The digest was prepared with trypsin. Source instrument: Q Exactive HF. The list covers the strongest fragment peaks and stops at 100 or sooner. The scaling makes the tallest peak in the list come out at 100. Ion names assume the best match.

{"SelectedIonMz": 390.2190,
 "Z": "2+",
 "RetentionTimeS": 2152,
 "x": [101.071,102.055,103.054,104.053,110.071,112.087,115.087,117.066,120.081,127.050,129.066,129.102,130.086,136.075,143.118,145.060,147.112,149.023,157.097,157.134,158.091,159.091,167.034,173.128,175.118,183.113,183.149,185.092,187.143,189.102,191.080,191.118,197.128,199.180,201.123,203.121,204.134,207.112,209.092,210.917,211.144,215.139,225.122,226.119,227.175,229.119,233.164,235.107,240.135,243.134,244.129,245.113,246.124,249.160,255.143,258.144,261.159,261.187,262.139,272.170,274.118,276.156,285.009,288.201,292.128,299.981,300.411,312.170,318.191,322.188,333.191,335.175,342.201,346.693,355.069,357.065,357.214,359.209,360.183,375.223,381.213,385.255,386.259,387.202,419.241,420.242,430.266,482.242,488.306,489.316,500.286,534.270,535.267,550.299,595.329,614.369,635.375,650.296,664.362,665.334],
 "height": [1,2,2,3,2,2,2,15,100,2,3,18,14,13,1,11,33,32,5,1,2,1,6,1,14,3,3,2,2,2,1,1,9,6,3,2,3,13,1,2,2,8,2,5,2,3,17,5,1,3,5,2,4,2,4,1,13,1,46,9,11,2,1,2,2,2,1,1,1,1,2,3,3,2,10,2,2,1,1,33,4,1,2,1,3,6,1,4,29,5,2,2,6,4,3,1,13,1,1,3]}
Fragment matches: 147.112 (y1 +K), 262.139 (y2 +D), 375.223 (y3 +I), 488.306 (y4 +L), 635.375 (y5 +F), 318.191 (y5^2), 145.060 (b2 +GS), 292.128 (b3 +F), 129.102 (y1-H2O), 130.086 (y1-NH3), 244.129 (y2-H2O), 245.113 (y2-NH3), 357.214 (y3-H2O), 127.050 (b2-H2O), 274.118 (b3-H2O), 387.202 (b4-H2O), 500.286 (b5-H2O), 117.066 (a2), 381.213 (prec-H2O^2), 199.180 (int(LI-CO)), 201.123 (int(ID-CO)), 207.112 (int(SF-CO)), 227.175 (int(LI)), 229.119 (int(ID)), 233.164 (int(FL-CO)), 235.107 (int(SF)), 261.159 (int(FL)), 342.201 (int(LID)), 120.081 (immonium F)
Proposed sequence: GSFLIDK (98%)
Modifications: none | Calculated monoisotopic mass: 778.4225 Da | Error: +1.2 ppm